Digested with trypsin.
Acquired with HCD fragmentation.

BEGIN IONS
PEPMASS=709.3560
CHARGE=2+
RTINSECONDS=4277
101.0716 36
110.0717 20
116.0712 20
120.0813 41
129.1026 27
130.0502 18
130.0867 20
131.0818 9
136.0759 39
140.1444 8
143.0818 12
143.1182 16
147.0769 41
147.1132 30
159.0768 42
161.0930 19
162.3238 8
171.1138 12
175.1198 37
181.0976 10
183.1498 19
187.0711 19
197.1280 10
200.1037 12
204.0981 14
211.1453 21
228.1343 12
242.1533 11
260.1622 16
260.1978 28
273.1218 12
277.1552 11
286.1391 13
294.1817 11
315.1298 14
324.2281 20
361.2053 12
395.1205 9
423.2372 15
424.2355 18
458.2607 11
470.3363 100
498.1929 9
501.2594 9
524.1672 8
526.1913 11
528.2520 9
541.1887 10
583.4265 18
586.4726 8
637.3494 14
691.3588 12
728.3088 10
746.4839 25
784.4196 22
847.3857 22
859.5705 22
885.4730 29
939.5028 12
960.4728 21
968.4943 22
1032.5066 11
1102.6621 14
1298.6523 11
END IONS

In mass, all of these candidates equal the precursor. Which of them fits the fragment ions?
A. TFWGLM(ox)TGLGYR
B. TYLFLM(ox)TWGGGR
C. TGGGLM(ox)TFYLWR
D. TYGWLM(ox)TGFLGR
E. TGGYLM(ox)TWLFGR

TGGGLM(ox)TFYLWR, labeled C. b and y ions matched: 1 for A, 1 for B, 8 for C, 1 for D and 2 for E.

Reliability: 0.99
Matched peaks:
120.0813: Imm-F
131.0818: a2
136.0759: Imm-Y
159.0768: b2
175.1198: y1
228.1343: internal-GGL
273.1218: b4
361.2053: y2
637.3494: y4
784.4196: y5
885.4730: y6
1032.5066: y7
1298.6523: y11-18